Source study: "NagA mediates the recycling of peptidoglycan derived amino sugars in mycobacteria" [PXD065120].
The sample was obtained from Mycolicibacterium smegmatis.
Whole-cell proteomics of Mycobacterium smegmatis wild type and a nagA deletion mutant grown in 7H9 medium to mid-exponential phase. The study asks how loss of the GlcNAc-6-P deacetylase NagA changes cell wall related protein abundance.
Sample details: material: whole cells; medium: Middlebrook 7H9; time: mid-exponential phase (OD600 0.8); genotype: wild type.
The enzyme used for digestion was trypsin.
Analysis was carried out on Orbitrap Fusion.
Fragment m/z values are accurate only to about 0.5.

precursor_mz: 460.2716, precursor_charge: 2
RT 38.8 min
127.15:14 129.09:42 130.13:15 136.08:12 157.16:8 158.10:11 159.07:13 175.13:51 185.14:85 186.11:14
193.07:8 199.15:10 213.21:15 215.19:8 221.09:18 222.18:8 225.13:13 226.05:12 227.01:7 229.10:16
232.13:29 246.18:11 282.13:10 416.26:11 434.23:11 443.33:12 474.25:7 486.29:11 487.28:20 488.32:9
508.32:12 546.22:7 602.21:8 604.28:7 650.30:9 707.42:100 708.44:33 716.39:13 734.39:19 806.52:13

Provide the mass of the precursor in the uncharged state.
918.529 Da, the result of (m/z minus 1.00728) times 2.

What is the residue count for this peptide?
The peptide has 9 residues.

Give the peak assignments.
175.13,y1 +R
246.18,y2 +A
416.26,y4 +GI
487.28,y5 +A
650.30,y6 +Y
707.42,y7 +G
806.52,y8 +V
213.21,b2 +LV
157.16,y1-H2O
158.10,y1-NH3
229.10,y2-NH3
486.29,b5-H2O
185.14,a2
136.08,Y immonium
488.32,y5 13C
708.44,y7 13C

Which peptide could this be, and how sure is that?
LVGYAGIAR
Confidence: 99%

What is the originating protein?
Ribosomal-protein-alanine acetyltransferase (rimI, A0QSS0), residues 59 to 67.